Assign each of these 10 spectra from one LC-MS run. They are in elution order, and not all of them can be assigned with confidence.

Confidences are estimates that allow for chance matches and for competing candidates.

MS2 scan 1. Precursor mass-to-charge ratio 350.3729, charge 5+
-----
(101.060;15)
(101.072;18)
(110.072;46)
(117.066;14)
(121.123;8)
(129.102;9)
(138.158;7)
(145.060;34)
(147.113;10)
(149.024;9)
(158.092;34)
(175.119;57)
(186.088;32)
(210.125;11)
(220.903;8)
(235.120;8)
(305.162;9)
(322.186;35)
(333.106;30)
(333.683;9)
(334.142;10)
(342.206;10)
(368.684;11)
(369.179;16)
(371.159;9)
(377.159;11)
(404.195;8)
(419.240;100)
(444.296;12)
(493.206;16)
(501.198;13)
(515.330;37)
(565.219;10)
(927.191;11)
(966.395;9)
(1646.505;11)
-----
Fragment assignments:
| m/z | ion |
|---|---|
| 175.119 | y1 +R |
| 322.186 | y2 +F |
| 419.240 | y3 +P |
| 210.125 | y3^2 |
| 145.060 | b2 +SG |
| 501.198 | b9^2 |
| 377.159 | b10^3 +Q |
| 158.092 | y1-NH3 |
| 305.162 | y2-NH3 |
| 117.066 | a2 |
| 235.120 | int HP |
| 101.072 | imm. Q |
| 110.072 | imm. H |
Top candidate: SGSC(+57.02)THPHHQVVPFR isolated at M+2
Probability: 90%
Competing matches: none close
Calculated monoisotopic mass: 1744.8216 Da; Matched intensity: 56%; Cleavages seen: 6 of 14

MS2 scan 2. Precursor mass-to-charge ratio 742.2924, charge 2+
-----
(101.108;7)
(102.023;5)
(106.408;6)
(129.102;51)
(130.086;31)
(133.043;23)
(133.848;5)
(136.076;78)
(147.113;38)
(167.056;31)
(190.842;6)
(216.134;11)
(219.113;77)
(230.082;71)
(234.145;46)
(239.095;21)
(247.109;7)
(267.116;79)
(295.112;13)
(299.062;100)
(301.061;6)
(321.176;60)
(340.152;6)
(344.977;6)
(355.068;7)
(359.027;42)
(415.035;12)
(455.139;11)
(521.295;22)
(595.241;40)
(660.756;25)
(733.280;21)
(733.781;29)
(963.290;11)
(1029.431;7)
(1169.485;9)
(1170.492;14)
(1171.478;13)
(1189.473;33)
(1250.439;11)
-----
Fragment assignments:
| m/z | ion |
|---|---|
| 147.113 | y1 +K |
| 234.145 | y2 +S |
| 321.176 | y3 +S |
| 521.295 | y5 +SI |
| 1029.431 | y9 |
| 1189.473 | y10 +C(+57.02) |
| 595.241 | y10^2 |
| 660.756 | y11^2 +M |
| 295.112 | b2 +YM |
| 455.139 | b3 +C(+57.02) |
| 963.290 | b7 |
| 1250.439 | b10 +SIS |
| 129.102 | y1-H2O |
| 130.086 | y1-NH3 |
| 216.134 | y2-H2O |
| 1171.478 | y10-H2O |
| 267.116 | a2 |
| 733.280 | precursor-H2O^2 |
| 733.781 | precursor-NH3^2 |
| 101.108 | imm. K |
| 133.043 | imm. C(cam) |
| 136.076 | imm. Y |
Top candidate: YMC(+57.02)ENQDSISSK with a sodium ion in place of a proton (+21.982 Da) (unlocalised)
Probability: 90%
Competing matches: none close

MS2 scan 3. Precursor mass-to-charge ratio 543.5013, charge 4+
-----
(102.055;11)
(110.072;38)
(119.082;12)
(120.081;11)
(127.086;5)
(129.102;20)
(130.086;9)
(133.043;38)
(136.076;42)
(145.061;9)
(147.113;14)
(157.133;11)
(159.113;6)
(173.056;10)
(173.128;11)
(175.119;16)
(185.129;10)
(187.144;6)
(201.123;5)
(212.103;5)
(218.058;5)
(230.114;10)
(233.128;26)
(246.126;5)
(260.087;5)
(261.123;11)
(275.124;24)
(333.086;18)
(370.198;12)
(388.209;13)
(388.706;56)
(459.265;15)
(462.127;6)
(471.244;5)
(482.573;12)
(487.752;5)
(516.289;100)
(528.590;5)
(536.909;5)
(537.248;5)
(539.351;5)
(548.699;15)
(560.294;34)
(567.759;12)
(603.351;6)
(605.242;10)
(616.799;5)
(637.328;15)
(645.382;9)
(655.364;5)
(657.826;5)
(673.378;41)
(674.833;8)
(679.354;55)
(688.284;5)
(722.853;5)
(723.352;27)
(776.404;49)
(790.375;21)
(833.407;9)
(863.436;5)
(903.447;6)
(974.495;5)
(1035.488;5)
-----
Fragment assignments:
| m/z | ion |
|---|---|
| 175.119 | y1 +R |
| 459.265 | y4 +GNL |
| 516.289 | y5 +G |
| 679.354 | y6 +Y |
| 776.404 | y7 +P |
| 388.706 | y7^2 |
| 863.436 | y8 +S |
| 1035.488 | y10 +N(+0.98)G |
| 275.124 | b2 +HH |
| 388.209 | b3 +I |
| 560.294 | b5 +TA |
| 673.378 | b6 +I |
| 833.407 | b7 +C(+57.02) |
| 567.759 | b10^2 +GDE |
| 370.198 | b3-H2O |
| 471.244 | b4-H2O |
| 655.364 | b6-H2O |
| 688.284 | b13-H2O^2 |
| 645.382 | a6 |
| 145.061 | int GS |
| 157.133 | int AI-CO |
| 173.056 | int GD |
| 185.129 | int AI |
| 218.058 | int C(+57.02)G |
| 233.128 | int PY-CO |
| 260.087 | int N(+0.98)GS |
| 261.123 | int PY |
| 333.086 | int C(+57.02)GD |
| 462.127 | int C(+57.02)GDE |
| 102.055 | imm. E |
| 110.072 | imm. H |
| 133.043 | imm. C(cam) |
| 136.076 | imm. Y |
Top candidate: HHITAIC(+57.02)GDEN(+0.98)GSPYGGNLR isolated at M+2
Probability: 90%
Competing matches: none close
Calculated monoisotopic mass: 2167.9705 Da; Matched intensity: 71%; Cleavages seen: 12 of 19

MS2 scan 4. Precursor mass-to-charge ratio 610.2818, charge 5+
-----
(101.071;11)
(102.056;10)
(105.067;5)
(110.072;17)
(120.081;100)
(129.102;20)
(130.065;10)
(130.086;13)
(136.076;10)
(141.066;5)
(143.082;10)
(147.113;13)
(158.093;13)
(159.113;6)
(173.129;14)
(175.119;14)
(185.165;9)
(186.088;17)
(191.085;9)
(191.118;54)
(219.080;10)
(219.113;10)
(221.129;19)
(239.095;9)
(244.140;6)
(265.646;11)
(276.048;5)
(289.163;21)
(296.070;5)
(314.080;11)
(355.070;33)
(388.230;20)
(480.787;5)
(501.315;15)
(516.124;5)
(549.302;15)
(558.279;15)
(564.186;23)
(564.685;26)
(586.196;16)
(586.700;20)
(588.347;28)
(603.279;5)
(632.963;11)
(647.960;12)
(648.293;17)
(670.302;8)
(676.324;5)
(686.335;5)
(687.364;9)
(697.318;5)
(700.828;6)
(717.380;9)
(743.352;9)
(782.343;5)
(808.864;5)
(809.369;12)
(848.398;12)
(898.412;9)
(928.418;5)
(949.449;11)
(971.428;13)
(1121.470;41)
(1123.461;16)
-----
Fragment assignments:
| m/z | ion |
|---|---|
| 147.113 | y1 +K |
| 971.428 | y16^2 |
| 647.960 | y16^3 |
| 244.140 | b2 +SR |
| 558.279 | b4 +WQ |
| 686.335 | b5 +Q |
| 743.352 | b6 +G |
| 129.102 | y1-H2O |
| 130.086 | y1-NH3 |
| 101.071 | imm. Q |
| 102.056 | imm. E |
| 110.072 | imm. H |
| 120.081 | imm. F |
| 136.076 | imm. Y |
| 648.293 | y16^3 isotope |
Top candidate: SRWQQGNTFSC(+57.02)SVMHEALHNHYTQK isolated at M+1
Probability: 60%
Competing matches: SRWQQGNTFSC(+57.02)SVMHEALHN(+0.98)HYTQK, 20%; SRWQQGNTFSC(+57.02)SVMHEALHNHYTQ(+0.98)K, 5%

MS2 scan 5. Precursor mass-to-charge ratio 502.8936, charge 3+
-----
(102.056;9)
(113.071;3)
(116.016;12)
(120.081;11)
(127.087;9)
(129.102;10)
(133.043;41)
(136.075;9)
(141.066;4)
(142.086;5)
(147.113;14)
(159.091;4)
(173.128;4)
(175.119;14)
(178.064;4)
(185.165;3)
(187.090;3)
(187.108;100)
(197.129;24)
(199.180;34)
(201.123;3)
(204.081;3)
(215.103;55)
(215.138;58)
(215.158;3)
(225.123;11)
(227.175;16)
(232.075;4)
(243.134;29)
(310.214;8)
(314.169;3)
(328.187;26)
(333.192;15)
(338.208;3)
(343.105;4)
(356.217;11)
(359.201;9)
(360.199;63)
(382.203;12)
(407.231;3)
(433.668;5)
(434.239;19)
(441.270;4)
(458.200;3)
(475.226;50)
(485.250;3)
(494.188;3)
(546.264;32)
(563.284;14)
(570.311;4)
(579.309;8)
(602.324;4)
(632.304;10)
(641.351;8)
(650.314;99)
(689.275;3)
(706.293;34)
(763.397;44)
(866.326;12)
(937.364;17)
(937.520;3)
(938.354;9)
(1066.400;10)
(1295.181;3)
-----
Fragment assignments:
| m/z | ion |
|---|---|
| 175.119 | y1 +R |
| 360.199 | y3 +GQ |
| 475.226 | y4 +D |
| 546.264 | y5 +A |
| 706.293 | y6 +C(+57.02) |
| 866.326 | y7 +C(+57.02) |
| 433.668 | y7^2 |
| 937.364 | y8 +A |
| 1066.400 | y9 +E |
| 215.103 | b2 +DV |
| 328.187 | b3 +L |
| 441.270 | b4 +L |
| 570.311 | b5 +E |
| 641.351 | b6 +A |
| 458.200 | y4-NH3 |
| 187.108 | a2 |
| 199.180 | int LL-CO |
| 204.081 | int AC(+57.02)-CO |
| 215.138 | int LE-CO |
| 225.123 | int LE-H2O |
| 227.175 | int LL |
| 232.075 | int AC(+57.02) |
| 243.134 | int LE |
| 314.169 | int LEA |
| 338.208 | int LLE-H2O |
| 356.217 | int LLE |
| 102.056 | imm. E |
| 133.043 | imm. C(cam) |
Top candidate: DVLLEAC(+57.02)C(+57.02)ADGQR
Probability: 99%
Competing matches: none close
Calculated monoisotopic mass: 1505.6603 Da; Matched intensity: 62%; Cleavages seen: 10 of 12

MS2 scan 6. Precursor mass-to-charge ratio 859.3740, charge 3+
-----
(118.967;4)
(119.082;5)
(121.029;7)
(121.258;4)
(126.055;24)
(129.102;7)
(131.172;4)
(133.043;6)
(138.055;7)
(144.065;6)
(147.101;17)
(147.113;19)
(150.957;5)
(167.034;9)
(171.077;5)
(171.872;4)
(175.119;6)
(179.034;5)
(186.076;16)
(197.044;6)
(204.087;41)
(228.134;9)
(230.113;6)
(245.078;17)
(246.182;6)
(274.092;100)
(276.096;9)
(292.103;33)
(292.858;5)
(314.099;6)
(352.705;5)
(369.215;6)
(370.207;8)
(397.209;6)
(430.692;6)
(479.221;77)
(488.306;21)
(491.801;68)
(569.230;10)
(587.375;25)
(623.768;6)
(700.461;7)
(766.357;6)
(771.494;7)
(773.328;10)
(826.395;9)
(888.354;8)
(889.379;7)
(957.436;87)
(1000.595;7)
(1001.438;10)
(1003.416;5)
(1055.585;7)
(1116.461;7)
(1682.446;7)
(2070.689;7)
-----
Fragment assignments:
| m/z | ion |
|---|---|
| 175.119 | y1 +R |
| 430.692 | y6^2 |
| 957.436 | y7 +P |
| 479.221 | y7^2 |
| 773.328 | b6 |
| 888.354 | b7 +D |
| 1001.438 | b8 +I |
| 1116.461 | b9 +D |
| 133.043 | imm. C(cam) |
Top candidate: (+43.01)-RGEQC(+57.02)VDIDEC(+57.02)TIPPYC(+57.02)HQR
Probability: 25%
Competing matches: none close

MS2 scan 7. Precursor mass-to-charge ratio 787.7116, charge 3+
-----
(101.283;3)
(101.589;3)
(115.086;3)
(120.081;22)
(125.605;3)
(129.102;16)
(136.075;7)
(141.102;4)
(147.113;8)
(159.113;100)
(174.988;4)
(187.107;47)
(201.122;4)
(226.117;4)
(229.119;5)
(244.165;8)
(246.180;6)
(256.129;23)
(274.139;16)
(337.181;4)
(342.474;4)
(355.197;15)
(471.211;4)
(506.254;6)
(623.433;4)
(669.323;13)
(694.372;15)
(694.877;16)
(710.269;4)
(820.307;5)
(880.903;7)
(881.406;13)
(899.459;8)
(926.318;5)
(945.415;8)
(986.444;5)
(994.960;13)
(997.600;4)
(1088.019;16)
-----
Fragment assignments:
| m/z | ion |
|---|---|
| 147.113 | y1 +K |
| 506.254 | y5 |
| 669.323 | y6 +Y |
| 880.903 | y15^2 |
| 945.415 | y16^2 +E |
| 994.960 | y17^2 +V |
| 1088.019 | y19^2 +SV |
| 187.107 | b2 +SV |
| 274.139 | b3 +S |
| 129.102 | y1-H2O |
| 986.444 | y17-NH3^2 |
| 256.129 | b3-H2O |
| 355.197 | b4-H2O |
| 159.113 | a2 |
| 201.122 | int VE-CO |
| 229.119 | int VE |
| 136.075 | imm. Y |
| 881.406 | y15^2 isotope |
Top candidate: SVSVVETDYDHYALLYSQGSK
Probability: 90%
Competing matches: none close
Calculated monoisotopic mass: 2360.1172 Da; Matched intensity: 71%; Cleavages seen: 8 of 20

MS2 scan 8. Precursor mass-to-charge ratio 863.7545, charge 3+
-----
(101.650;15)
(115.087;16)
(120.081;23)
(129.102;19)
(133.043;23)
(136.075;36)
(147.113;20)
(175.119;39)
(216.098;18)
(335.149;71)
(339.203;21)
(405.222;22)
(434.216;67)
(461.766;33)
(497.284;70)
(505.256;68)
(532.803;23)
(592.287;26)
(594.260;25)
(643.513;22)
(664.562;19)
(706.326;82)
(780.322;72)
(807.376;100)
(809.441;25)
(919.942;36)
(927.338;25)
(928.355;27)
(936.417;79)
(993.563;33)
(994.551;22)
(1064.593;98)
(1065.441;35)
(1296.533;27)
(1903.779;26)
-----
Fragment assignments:
| m/z | ion |
|---|---|
| 175.119 | y1 +R |
| 335.149 | y2 +C(+57.02) |
| 434.216 | y3 +V |
| 505.256 | y4 +A |
| 592.287 | y5 +S |
| 706.326 | y6 +N |
| 807.376 | y7 +T |
| 936.417 | y8 +E |
| 1296.533 | y11 +C(+57.02)AE |
| 809.441 | b7 |
| 405.222 | b7^2 |
| 461.766 | b8^2 +L |
| 993.563 | b9 +A |
| 497.284 | b9^2 |
| 1064.593 | b10 +A |
| 532.803 | b10^2 |
| 339.203 | b6-H2O^2 |
| 216.098 | int TN |
| 133.043 | imm. C(cam) |
Top candidate: AWRPALNLAALDC(+57.02)AEETNSAVC(+57.02)R isolated at M+1
Probability: 99%
Competing matches: none close
Calculated monoisotopic mass: 2587.2271 Da; Matched intensity: 68%; Cleavages seen: 13 of 22

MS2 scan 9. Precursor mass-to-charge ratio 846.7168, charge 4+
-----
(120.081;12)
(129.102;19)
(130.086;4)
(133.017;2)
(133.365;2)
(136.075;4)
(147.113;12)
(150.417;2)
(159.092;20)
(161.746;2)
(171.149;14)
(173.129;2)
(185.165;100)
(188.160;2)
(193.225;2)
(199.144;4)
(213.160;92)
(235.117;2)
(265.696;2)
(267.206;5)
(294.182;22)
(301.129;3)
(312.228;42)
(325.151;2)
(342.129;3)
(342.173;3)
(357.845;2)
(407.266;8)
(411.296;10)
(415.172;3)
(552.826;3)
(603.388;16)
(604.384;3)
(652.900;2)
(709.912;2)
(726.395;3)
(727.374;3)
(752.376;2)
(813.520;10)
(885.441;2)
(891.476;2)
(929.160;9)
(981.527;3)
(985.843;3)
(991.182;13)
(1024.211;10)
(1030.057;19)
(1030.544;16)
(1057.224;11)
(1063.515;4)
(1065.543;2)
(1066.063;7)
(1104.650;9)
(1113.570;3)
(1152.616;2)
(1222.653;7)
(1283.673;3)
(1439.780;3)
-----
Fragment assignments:
| m/z | ion |
|---|---|
| 147.113 | y1 +K |
| 294.182 | y2 +F |
| 407.266 | y3 +I |
| 603.388 | y5 +PV |
| 813.520 | y7 +PI |
| 1104.650 | y10 +GPH |
| 552.826 | y10^2 |
| 652.900 | y12^2 +SL |
| 709.912 | y13^2 +N |
| 981.527 | y17^2 |
| 1030.057 | y18^2 +P |
| 1222.653 | y22^2 |
| 929.160 | y25^3 +NNI |
| 991.182 | y26^3 +W |
| 1024.211 | y27^3 +V |
| 1057.224 | y28^3 +V |
| 213.160 | b2 +VI |
| 312.228 | b3 +V |
| 411.296 | b4 +V |
| 129.102 | y1-H2O |
| 130.086 | y1-NH3 |
| 1030.544 | b18-H2O^2 |
| 185.165 | a2 |
| 171.149 | int VV-CO |
| 199.144 | int VV |
| 235.117 | int PH |
| 301.129 | int WN |
| 342.129 | int PDE |
| 415.172 | int WNN |
| 120.081 | imm. F |
| 159.092 | imm. W |
Top candidate: VIVVWNNIGEKAPDELWNSLGPHPIPVIFK isolated at M+2
Probability: 95%
Competing matches: none close
Calculated monoisotopic mass: 3380.8285 Da; Matched intensity: 87%; Cleavages seen: 15 of 29

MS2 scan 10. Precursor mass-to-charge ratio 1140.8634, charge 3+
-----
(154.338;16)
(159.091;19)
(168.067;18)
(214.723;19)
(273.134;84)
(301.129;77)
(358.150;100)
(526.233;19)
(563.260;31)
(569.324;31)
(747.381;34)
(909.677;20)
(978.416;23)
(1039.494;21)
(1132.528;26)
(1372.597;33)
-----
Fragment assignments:
| m/z | ion |
|---|---|
| 563.260 | y4 |
| 747.381 | y6 +AL |
| 1039.494 | y8 +YE |
| 301.129 | b2 +NW |
| 358.150 | b3 +G |
| 273.134 | a2 |
| 159.091 | imm. W |
Top candidate: NWGVSVYADKPETTEEQLGEFYEALDC(+57.02)LR isolated at M+1
Probability: 60%
Competing matches: none close

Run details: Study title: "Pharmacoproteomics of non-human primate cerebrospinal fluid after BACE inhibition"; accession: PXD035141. Species sampled: Macaca mulatta. Sample conditions: material: cerebrospinal fluid. The protease here was trypsin. Data were collected with HCD fragmentation on Q Exactive.